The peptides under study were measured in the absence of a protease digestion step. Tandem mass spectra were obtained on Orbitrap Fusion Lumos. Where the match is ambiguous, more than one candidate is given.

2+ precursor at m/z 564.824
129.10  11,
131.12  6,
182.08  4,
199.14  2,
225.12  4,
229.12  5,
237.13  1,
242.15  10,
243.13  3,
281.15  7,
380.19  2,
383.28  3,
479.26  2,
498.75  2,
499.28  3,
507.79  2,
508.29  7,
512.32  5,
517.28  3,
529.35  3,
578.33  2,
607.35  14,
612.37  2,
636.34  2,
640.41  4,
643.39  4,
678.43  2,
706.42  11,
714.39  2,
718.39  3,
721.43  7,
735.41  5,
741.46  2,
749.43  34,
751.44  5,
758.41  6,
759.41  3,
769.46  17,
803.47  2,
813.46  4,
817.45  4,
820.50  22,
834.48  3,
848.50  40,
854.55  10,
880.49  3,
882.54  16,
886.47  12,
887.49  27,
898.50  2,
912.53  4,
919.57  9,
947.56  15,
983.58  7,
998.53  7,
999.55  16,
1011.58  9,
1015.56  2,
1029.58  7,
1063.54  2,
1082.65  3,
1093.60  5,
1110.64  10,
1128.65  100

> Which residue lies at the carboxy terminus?
Tyrosine, symbol Y.

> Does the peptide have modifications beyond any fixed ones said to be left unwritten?
No, none to report.

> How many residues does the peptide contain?
9 residues.

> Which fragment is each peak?
y1 +Y = 182.08, y2 +V = 281.15, y4 +HV = 517.28, y6 +EL = 759.41, y7 +K = 887.49, y8 +Q = 1015.56, y8^2 = 508.29, b2 +LQ = 242.15, b4 +KE = 499.28, b5 +L = 612.37, b6 +H = 749.43, b7 +V = 848.50, b8 +V = 947.56, y8-NH3 = 998.53, b2-NH3 = 225.12, a6 = 721.43, a7 = 820.50, a8 = 919.57, ELH internal = 380.19, ELHV internal = 479.26

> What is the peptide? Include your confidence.
LQKELHVVY
Chance of being right: 0.99
Competing matches: nothing close

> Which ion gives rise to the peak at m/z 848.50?
Peak at m/z 848.50, assigned b7: the first 7 residues (LQKELHV), charge 1+.